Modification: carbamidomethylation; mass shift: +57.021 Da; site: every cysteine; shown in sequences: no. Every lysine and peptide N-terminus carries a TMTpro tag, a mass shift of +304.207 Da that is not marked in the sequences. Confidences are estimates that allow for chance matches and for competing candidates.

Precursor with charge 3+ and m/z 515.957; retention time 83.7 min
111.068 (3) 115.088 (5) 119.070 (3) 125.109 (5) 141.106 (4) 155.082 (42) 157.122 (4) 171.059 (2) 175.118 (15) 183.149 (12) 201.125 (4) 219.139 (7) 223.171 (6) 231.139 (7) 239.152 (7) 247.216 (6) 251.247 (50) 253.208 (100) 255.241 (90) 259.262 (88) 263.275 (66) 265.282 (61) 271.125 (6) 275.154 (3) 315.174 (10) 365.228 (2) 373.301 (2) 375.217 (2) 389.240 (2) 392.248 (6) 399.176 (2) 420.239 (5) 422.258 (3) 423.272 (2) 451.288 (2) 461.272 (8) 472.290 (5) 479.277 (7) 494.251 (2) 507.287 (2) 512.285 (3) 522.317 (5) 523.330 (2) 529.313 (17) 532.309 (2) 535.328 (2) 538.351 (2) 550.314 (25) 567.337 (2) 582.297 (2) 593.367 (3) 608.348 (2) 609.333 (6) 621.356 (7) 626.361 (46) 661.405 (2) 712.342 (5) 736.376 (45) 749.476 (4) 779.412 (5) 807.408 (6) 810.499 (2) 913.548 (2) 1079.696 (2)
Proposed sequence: SSAADALPGPISR
Confidence: secure, 99%
Lower-ranked matches: n/a
Modified residues: only the fixed ones | Molecular formula: C60[13C]7H113N17[15N]2O22 | Calculated mass: 1544.8483 Da | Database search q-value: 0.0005 | Organism: Cricetulus griseus | Neutral mass: 1544.849 Da | Order not shown by the fragments: P10-S12
Peak annotations:
175.118: y1+
392.248: b1+
451.288: a2+
461.272: b2-H2O+
472.290: y4+
479.277: b2+
512.285: y5-NH3+
522.317: a3+
529.313: y5+
532.309: b3-H2O+
550.314: b3+
608.348: y6-H2O+
609.333: y6-NH3+
621.356: b4+
626.361: y6+
736.376: b5+
807.408: b6+
810.499: y8+

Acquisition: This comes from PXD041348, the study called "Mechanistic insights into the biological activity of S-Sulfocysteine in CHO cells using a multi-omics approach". In terms of species, the sample is from Cricetulus griseus. Recorded for this sample: run type: fraction series; strain: CHO-K1 GS; material: cells; extract: tryptic peptides, high pH reversed-phase fraction; fraction: fraction 2. The protease here was trypsin. Instrument: timsTOF Pro.